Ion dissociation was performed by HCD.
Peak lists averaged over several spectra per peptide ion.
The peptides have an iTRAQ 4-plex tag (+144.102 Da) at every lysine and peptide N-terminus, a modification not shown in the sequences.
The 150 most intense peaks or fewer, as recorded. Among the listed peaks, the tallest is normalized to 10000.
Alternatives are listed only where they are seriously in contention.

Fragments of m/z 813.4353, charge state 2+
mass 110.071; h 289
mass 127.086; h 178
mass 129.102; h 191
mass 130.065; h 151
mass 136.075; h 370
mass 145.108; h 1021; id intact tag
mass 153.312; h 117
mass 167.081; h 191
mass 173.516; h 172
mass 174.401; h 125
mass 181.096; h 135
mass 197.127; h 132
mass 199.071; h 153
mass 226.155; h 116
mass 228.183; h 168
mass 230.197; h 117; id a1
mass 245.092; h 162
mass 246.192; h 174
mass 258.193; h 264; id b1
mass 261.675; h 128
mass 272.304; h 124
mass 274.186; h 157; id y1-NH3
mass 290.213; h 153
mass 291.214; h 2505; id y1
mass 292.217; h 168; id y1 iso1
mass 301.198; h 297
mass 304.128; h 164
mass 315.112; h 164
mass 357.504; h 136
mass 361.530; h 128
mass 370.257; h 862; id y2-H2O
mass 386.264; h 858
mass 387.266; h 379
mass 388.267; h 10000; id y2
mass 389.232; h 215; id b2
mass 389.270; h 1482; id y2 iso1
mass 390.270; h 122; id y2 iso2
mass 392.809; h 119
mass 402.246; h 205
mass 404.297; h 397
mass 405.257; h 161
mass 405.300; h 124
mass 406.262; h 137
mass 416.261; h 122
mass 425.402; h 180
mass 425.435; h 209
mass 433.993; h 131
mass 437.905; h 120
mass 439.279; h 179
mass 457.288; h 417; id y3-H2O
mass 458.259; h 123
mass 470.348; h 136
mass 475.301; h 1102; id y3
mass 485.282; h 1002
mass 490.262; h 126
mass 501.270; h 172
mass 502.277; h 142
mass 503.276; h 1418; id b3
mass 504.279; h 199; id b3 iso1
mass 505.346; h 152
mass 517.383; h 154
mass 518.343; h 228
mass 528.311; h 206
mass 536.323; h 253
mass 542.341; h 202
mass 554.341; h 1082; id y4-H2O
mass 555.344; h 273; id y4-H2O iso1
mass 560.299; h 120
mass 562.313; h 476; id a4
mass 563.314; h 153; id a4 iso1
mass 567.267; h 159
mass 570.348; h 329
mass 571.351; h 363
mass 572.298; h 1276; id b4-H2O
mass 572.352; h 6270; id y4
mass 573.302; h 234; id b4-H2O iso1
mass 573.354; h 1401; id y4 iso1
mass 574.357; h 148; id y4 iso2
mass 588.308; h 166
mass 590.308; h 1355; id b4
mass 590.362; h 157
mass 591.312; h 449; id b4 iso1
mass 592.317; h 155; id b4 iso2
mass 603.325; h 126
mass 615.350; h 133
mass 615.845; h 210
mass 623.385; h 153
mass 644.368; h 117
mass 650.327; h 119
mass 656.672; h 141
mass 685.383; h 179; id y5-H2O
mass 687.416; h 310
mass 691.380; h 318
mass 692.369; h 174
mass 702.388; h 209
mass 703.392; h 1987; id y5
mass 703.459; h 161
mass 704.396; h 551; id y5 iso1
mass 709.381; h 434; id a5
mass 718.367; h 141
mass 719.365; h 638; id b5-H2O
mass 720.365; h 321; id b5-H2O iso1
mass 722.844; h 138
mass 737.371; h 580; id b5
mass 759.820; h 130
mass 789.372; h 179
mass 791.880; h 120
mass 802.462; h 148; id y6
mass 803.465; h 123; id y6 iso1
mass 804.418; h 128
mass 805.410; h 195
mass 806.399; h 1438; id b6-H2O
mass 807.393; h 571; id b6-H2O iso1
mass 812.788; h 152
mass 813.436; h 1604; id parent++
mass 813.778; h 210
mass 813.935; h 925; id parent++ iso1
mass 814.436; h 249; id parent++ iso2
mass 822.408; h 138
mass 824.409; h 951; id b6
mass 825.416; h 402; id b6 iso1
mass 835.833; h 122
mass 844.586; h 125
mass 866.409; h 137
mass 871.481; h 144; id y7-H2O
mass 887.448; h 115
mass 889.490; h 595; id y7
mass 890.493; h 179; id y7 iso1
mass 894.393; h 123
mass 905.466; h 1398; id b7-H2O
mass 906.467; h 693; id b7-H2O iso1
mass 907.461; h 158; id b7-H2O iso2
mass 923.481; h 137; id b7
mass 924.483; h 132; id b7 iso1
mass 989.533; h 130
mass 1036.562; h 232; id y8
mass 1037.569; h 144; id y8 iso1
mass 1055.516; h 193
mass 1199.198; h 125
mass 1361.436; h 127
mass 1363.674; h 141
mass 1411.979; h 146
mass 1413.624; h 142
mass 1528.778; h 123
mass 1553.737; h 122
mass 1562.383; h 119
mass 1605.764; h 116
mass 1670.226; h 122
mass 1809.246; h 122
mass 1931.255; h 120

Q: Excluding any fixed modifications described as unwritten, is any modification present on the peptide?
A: No, nothing to report.

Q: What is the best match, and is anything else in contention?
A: IMNSFSVMPSPK
Confidence in the match: near certain

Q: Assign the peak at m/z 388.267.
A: What appears at m/z 388.267 is y2, namely the last 2 residues (PK), charge 1+.

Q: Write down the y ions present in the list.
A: y1, y2, y3, y4, y5, y6, y7 and y8.

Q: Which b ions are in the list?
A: b1, b2, b3, b4, b5, b6 and b7.